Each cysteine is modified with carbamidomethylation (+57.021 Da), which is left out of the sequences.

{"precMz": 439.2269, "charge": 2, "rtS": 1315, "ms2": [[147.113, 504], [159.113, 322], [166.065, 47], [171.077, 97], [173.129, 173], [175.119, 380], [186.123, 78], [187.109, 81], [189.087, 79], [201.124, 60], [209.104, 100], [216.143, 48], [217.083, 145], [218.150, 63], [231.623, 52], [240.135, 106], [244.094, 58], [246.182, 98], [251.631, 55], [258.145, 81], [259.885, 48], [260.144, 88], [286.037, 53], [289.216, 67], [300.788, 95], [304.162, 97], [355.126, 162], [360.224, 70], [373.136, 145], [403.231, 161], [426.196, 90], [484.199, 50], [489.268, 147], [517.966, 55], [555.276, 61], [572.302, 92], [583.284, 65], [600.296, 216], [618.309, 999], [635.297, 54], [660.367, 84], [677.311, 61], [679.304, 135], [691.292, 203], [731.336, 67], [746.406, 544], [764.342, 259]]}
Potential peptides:
1) MKEENVK, probability 99%
Formula: C36H64N10O13S | Calculated mass: 876.4375 Da | Error: +2.0 ppm | Matched intensity: 48% | Stretches of unproven order: none
Peak identities:
  147.11 y1
  246.18 y2
  360.22 y3
  489.27 y4
  618.31 y5
  746.41 y6
  260.14 b2
  731.34 b6
  600.30 y5-H2O
  240.14 internal-KE-H2O
  244.09 internal-EN
  258.15 internal-KE
  355.13 internal-EEN-H2O
  373.14 internal-EEN

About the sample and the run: This one is from Rattus norvegicus. Conditions of this sample: strain: Sprague-Dawley; material: liver; treatment: disulfiram; dose: 100 mg/kg body weight; medium: standard diet; time: 12 weeks. The enzyme used for digestion was trypsin. The mass spectrometer used was Q Exactive, with HCD as the fragmentation method.